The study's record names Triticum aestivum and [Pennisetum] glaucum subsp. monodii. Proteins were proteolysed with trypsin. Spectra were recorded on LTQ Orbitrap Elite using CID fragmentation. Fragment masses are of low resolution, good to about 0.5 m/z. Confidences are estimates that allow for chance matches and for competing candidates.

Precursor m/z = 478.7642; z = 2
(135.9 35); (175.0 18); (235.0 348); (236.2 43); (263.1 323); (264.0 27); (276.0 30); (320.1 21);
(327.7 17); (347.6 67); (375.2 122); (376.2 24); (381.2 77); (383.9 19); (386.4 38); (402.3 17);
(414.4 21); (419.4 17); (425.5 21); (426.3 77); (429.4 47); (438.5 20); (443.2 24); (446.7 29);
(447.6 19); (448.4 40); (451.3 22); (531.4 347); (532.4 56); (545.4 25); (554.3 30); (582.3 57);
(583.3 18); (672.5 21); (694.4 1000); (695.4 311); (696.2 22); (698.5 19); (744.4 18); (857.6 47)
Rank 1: VYYGVVTR
Conf.: very strong, 99%
Next best: none
Precursor error: +1.2 ppm
Explained intensity: 79%
Bond coverage: 4 of 7
Neutral mass: 955.514 Da
Residues the ladder does not order: G4-V5, V6-R8
Assigned peaks: 235.0 a2, 263.1 b2, 375.2 y3, 376.2 y3+i, 426.3 b3, 429.4 y7^2, 531.4 y5, 532.4 y5+i, 582.3 b5, 583.3 b5+i, 694.4 y6, 695.4 y6+i, 857.6 y7